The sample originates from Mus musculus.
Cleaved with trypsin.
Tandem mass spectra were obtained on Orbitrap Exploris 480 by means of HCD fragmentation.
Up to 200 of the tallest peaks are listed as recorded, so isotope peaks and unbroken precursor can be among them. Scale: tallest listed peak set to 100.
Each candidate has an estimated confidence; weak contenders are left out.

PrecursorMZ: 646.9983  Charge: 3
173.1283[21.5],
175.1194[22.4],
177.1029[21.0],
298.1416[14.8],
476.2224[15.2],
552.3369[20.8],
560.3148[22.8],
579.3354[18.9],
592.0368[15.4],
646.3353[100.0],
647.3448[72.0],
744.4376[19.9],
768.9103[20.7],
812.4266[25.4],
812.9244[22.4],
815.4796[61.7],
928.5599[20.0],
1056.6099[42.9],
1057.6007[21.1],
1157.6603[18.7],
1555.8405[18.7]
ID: DSISSYETQIAALKQER, probability 0.99
PTMs: none
Theoretical neutral mass: 1937.9694 Da
Error: +1.9 ppm
Matched intensity: 50%
Protein: Rab GTPase-binding effector protein 2 (Rabep2, Q91WG2)
Protein positions: 79-95
Precursor neutral mass: 1937.973 Da
Order taken from the database: D1-I3, S5-E7, A12-L13, K14-E16
Assignments: 175.1194: y1 | 560.3148: y4 | 744.4376: y6 | 815.4796: y7 | 928.5599: y8 | 1056.6099: y9 | 1157.6603: y10 | 579.3354: y10^2+ | 768.9103: y13^2+ | 812.4266: y14^2+ | 298.1416: b3-H2O | 812.9244: y14^2+ 13C